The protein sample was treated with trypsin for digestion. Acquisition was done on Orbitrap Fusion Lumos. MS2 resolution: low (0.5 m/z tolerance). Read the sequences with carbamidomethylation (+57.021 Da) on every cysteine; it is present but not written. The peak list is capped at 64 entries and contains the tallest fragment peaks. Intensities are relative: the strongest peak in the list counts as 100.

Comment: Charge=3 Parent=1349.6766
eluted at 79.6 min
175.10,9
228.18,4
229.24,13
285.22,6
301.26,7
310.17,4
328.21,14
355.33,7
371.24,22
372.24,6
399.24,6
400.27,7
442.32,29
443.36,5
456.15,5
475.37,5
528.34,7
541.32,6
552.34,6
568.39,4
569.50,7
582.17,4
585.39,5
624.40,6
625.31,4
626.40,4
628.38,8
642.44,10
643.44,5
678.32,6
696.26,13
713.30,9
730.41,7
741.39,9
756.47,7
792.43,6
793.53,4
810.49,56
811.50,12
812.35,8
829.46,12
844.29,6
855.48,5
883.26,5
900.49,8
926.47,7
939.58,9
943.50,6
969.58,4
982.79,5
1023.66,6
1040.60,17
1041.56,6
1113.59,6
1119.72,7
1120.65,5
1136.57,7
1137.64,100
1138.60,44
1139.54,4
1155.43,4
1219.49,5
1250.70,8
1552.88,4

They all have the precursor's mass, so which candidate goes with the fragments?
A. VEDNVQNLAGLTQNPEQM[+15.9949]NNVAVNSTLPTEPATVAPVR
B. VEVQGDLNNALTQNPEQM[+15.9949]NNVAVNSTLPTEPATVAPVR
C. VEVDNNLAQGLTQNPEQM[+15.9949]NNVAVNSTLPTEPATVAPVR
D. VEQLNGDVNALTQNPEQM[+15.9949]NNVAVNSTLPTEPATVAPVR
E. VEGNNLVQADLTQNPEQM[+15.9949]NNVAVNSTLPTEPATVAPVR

Option B. In terms of matched b and y ions, the counts are 14 for A, 20 for B, 17 for C, 17 for D and 15 for E.

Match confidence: very high
Annotated peaks: 175.10 y1 | 229.24 b2 | 310.17 b3-18 | 328.21 b3 | 371.24 y3 | 372.24 y3 13C | 442.32 y4 | 443.36 y4 13C | 456.15 b4 | 541.32 y5 | 569.50 y11^2+ | 624.40 y6-18 | 628.38 b6 | 642.44 y6 | 643.44 y6 13C | 713.30 y7 or a7 | 741.39 b7 | 792.43 y8-18 | 810.49 y8 | 811.50 y8 13C | 855.48 b8 | 939.58 y9 | 969.58 b9 | 1040.60 y10 | 1041.56 y10 13C | 1113.59 b20^2+ | 1119.72 y11-18 | 1136.57 b11-17 | 1137.64 y11 | 1138.60 y11 13C | 1250.70 y12 | 1552.88 y15